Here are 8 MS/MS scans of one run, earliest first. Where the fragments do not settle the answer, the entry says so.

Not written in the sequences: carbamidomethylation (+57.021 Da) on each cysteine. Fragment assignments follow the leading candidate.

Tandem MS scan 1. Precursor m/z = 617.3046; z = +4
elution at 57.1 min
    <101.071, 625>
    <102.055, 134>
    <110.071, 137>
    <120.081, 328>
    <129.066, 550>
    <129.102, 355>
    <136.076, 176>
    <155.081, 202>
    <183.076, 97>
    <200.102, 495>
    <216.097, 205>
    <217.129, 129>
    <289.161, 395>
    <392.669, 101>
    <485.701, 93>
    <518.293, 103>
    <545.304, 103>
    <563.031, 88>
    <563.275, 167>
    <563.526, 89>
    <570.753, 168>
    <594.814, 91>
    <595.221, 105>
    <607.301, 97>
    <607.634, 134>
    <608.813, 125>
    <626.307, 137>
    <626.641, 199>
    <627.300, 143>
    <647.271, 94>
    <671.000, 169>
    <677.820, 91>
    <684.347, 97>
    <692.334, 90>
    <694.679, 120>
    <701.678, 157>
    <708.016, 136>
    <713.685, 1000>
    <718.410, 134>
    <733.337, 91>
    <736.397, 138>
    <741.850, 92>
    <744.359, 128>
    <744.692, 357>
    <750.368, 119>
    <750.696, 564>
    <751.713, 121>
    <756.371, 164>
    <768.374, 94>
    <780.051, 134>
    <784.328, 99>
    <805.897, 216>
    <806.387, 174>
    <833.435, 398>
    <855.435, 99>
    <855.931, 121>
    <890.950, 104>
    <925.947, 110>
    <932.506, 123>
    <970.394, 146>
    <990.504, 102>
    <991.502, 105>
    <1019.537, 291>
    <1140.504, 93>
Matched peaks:
m/z 101.07: a2
m/z 102.06: imm E
m/z 110.07: imm H
m/z 129.07: b2
m/z 200.10: b3
m/z 289.16: y2
m/z 392.67: y6++
m/z 485.70: y8++
m/z 570.75: y10++
m/z 627.30: y11++
m/z 647.27: y5
m/z 671.00: y18+++
m/z 677.82: y12++
m/z 694.68: y19+++
m/z 713.69: y20+++
m/z 733.34: y13-NH3++
m/z 741.85: y13++
m/z 756.37: y21+++
m/z 780.05: y22+++
m/z 784.33: y6
m/z 805.90: y14++
m/z 833.44: b18-NH3++
m/z 855.44: y15++
m/z 855.93: y15++ isotope
m/z 890.95: y16++
m/z 970.39: y8
m/z 1140.50: y10
What it could be:
1) GAAQGATEAVKQTLGLGEHDQDNR | 99%

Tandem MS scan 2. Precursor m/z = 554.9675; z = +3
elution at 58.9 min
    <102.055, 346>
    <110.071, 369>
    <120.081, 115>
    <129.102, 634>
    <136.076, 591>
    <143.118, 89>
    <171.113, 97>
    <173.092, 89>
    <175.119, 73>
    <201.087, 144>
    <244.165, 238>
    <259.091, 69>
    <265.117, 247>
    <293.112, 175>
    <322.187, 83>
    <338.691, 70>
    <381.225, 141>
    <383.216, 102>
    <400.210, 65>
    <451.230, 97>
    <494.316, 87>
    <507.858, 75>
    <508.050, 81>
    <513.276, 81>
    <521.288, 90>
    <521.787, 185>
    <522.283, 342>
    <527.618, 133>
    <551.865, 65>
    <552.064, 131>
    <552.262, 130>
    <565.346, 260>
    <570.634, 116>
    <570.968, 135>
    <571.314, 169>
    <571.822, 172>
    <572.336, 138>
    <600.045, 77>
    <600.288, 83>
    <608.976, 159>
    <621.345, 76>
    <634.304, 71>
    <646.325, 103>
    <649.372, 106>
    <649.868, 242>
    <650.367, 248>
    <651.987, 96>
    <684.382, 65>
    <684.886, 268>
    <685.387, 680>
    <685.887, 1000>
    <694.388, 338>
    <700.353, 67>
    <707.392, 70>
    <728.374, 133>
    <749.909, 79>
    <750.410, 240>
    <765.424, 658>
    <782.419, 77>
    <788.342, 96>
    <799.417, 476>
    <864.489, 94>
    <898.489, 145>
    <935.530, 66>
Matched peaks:
m/z 102.06: imm E
m/z 110.07: imm H
m/z 129.10: y1-H2O
m/z 244.17: y2
m/z 322.19: int. AIH
m/z 338.69: y6-H2O++
m/z 381.23: y3
m/z 383.22: y7++
m/z 400.21: b7++
m/z 451.23: int. EAIH
m/z 494.32: y4
m/z 565.35: y5
m/z 694.39: y6
m/z 728.37: b6
m/z 749.91: b14-H2O++
m/z 765.42: y7
m/z 782.42: y14++
m/z 799.42: b7
m/z 864.49: y8
m/z 898.49: b8
m/z 935.53: y9
What it could be:
1) VKEEIEAVAEAIHPK | 90%

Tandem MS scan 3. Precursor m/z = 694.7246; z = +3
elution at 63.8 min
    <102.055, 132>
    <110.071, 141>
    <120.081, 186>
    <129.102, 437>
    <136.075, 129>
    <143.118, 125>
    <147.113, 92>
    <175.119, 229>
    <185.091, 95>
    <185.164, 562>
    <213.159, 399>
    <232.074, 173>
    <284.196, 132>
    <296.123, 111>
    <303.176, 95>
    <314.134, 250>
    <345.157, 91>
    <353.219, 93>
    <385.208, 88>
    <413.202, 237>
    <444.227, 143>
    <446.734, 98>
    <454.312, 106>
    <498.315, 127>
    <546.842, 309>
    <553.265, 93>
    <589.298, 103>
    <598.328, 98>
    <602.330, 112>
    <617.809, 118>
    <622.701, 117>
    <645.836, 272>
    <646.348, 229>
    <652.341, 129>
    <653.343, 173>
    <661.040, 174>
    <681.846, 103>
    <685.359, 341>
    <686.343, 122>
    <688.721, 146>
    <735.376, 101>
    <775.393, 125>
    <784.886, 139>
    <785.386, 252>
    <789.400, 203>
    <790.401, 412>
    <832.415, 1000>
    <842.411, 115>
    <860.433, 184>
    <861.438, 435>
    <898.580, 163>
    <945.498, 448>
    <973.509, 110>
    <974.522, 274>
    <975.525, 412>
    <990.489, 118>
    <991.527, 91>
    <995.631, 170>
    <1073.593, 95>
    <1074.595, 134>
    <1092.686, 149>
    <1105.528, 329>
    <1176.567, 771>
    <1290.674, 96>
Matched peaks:
m/z 102.06: imm E
m/z 120.08: imm F
m/z 129.10: y1-H2O
m/z 147.11: y1
m/z 498.32: y9++
m/z 546.84: y10++
m/z 622.70: y17+++
m/z 661.04: y18+++
m/z 688.72: precursor-H2O+++
m/z 898.58: y8
m/z 990.49: b9
m/z 995.63: y9
m/z 1092.69: y10
What it could be:
1) TDGEQALKFPPPKVIQVSK | 60%

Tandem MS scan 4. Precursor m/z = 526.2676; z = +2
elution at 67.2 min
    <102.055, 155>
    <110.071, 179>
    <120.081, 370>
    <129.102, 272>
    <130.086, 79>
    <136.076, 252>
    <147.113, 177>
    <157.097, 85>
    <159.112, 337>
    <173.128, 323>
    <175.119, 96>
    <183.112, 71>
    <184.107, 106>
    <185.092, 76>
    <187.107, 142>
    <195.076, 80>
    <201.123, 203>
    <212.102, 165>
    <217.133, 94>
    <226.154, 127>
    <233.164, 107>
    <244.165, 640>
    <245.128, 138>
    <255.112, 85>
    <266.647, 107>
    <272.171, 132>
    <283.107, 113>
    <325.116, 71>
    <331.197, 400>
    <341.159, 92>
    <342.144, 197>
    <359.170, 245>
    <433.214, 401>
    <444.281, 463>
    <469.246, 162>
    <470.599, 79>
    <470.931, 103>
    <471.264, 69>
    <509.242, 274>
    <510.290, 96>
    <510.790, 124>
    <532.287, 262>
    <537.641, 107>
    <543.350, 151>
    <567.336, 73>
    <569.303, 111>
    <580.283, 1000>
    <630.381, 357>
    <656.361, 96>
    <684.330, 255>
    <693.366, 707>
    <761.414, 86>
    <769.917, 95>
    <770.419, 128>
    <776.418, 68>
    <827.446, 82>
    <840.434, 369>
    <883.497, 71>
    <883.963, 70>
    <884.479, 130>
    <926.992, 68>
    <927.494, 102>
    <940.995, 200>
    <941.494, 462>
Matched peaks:
m/z 120.08: imm F
m/z 175.12: y1
m/z 184.11: a2
m/z 195.08: b2-NH3
m/z 212.10: b2
m/z 341.16: b3-H2O
m/z 342.14: b3-NH3
m/z 359.17: b3
m/z 433.21: y4
m/z 469.25: y8++
m/z 580.28: y5
m/z 693.37: y6
m/z 840.43: y7
What it could be:
1) NPFLFGSNR | 99%
Probably mixed in: LRSPDDERKQIVTVEGGLSVISPK [z=5] - y1 147.11, y2 244.17, y3 331.20, y4 444.28, y5 543.35, b5 569.30, y6 630.38, b6 684.33

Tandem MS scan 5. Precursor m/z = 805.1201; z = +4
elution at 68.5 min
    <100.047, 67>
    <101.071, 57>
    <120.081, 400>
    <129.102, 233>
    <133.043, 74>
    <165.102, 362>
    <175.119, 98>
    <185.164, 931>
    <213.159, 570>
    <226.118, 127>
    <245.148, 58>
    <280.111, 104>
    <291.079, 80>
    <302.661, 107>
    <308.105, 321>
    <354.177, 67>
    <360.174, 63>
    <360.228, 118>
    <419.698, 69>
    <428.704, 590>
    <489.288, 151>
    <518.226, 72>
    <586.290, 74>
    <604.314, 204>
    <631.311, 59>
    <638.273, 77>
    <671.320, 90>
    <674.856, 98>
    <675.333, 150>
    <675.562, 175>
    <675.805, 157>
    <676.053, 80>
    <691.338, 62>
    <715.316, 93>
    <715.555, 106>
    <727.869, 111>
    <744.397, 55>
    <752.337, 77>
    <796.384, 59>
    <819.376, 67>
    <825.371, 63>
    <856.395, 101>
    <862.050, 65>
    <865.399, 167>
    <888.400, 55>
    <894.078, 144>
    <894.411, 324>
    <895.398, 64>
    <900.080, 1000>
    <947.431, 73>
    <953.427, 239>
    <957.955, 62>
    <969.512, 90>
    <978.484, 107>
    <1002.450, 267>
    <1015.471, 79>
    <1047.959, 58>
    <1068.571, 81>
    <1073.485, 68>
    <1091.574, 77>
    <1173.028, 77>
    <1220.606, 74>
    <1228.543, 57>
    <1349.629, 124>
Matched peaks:
m/z 101.07: imm Q
m/z 120.08: imm F
m/z 133.04: imm C(cam)
m/z 175.12: y1
m/z 185.16: a2
m/z 213.16: b2
m/z 226.12: int. PQ
m/z 245.15: y4++
m/z 280.11: int. FC-CO
m/z 302.66: y5++
m/z 308.11: int. FC
m/z 354.18: int. PQQ
m/z 360.17: y6++
m/z 360.23: b3
m/z 419.70: y7-H2O++
m/z 428.70: y7++
m/z 489.29: y4
m/z 604.31: y5
m/z 671.32: y12++
m/z 715.32: y25++++
m/z 727.87: y13++
m/z 856.40: y7
m/z 900.08: y24+++
m/z 957.96: y17++
m/z 1015.47: y18++
m/z 1173.03: y21++
m/z 1228.54: y22-NH3++
What it could be:
1) LVFCPQQAEDDKCGDIGISIDHDDGTRR | 90%
Probably mixed in: MEKELINLATMCR [z=2] - b4 518.23, b5 631.31, y5 638.27, b6 744.40, y7 865.40, y8 978.48, y9 1091.57, y10 1220.61

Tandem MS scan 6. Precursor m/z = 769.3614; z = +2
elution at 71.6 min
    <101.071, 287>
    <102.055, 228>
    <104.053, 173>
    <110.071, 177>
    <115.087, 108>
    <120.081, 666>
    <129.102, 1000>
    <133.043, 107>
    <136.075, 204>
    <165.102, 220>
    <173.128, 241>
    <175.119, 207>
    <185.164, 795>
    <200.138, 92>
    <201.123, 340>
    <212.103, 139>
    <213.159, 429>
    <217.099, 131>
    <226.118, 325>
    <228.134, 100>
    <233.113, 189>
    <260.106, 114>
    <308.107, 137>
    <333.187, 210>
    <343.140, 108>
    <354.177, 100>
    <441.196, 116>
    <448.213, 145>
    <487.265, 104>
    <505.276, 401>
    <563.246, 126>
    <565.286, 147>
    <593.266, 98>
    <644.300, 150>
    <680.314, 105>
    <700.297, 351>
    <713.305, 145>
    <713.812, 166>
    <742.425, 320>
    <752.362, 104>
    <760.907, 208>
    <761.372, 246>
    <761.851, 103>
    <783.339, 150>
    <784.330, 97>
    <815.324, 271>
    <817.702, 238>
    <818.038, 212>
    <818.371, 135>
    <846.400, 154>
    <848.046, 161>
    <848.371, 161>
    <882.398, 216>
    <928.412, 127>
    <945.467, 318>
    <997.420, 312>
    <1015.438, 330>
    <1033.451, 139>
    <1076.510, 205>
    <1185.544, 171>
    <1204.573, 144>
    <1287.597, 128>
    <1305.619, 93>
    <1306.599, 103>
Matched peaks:
m/z 101.07: imm Q
m/z 102.06: imm E
m/z 104.05: imm M
m/z 120.08: imm F
m/z 233.11: y2
m/z 441.20: int. PEDV
m/z 487.27: b5-H2O
m/z 505.28: b5
m/z 593.27: y5
m/z 644.30: b12-H2O++
m/z 700.30: int. PEDVMQ
m/z 846.40: b8
m/z 945.47: b9
m/z 1015.44: y9-H2O
m/z 1033.45: y9
m/z 1076.51: b10
m/z 1204.57: b11
m/z 1287.60: b12-H2O
m/z 1305.62: b12
What it could be:
1) GTKFAPEDVMQTVD | 90%

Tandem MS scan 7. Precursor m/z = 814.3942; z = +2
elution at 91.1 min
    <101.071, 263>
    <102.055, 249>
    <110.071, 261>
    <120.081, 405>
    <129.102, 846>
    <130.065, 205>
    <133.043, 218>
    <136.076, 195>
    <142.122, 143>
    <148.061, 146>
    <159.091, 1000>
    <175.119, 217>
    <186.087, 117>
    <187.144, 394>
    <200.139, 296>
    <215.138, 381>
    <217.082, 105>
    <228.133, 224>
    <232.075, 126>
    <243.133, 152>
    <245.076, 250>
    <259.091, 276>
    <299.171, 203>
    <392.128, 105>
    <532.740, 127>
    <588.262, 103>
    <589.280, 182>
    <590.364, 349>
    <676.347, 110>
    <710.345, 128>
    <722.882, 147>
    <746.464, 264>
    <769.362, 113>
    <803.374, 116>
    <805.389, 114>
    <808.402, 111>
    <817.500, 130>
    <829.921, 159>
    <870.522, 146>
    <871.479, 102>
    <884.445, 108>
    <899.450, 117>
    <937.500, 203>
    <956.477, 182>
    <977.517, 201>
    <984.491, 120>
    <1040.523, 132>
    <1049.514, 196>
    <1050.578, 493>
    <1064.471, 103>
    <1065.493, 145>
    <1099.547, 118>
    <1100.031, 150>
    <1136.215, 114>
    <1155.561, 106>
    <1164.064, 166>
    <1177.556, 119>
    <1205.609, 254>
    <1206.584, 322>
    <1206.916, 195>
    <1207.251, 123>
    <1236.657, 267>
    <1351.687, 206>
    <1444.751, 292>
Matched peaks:
m/z 102.06: imm E
m/z 148.06: y1
m/z 159.09: imm W
m/z 228.13: a3
m/z 259.09: y2-H2O
m/z 392.13: y3
m/z 676.35: b12++
m/z 805.39: precursor-H2O++
m/z 937.50: b9
m/z 1050.58: b10
m/z 1236.66: b11
m/z 1351.69: b12
What it could be:
1) GPTKPLLDDLWDEE | 90%

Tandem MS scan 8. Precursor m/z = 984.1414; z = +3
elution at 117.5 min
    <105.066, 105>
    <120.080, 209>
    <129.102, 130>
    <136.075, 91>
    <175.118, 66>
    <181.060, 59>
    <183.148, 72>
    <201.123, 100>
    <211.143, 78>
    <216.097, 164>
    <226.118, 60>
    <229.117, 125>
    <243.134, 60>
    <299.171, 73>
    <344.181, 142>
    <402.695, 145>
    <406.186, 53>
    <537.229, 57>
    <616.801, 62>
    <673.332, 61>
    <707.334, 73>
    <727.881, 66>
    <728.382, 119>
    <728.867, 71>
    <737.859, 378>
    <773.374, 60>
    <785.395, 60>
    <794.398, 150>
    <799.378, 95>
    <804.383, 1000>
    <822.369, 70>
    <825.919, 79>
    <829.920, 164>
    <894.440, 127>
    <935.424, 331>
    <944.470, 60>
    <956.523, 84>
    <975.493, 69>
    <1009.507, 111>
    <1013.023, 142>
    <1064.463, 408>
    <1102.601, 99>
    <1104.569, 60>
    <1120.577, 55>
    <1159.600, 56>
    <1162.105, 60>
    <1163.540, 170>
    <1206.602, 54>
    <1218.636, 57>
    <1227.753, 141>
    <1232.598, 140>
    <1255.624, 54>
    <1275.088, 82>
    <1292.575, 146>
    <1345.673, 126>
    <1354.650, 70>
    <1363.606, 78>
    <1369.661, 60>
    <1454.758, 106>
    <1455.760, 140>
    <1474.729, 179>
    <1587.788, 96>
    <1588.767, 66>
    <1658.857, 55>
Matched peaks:
m/z 120.08: imm F
m/z 175.12: y1
m/z 201.12: a2
m/z 216.10: int. SQ
m/z 229.12: b2
m/z 243.13: int. LE
m/z 402.70: y7++
m/z 406.19: y3
m/z 537.23: y4
m/z 616.80: b11++
m/z 673.33: b12++
m/z 707.33: y6
m/z 728.87: b13-H2O++
m/z 737.86: b13++
m/z 785.40: b14-H2O++
m/z 794.40: b14++
m/z 804.38: y7
m/z 829.92: b15++
m/z 894.44: b16++
m/z 935.42: y8
m/z 1064.46: y9
m/z 1163.54: y10
m/z 1232.60: b11
m/z 1292.58: y11
m/z 1345.67: b12
m/z 1363.61: y12
m/z 1474.73: b13
m/z 1587.79: b14
m/z 1658.86: b15
What it could be:
1) DLSQADFGRLEIELAEVEMPGLMACR | 99%

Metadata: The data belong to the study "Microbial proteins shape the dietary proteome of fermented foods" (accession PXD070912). The proteins underwent trypsin digestion. MS/MS on Orbitrap Exploris 480, fragmentation by HCD.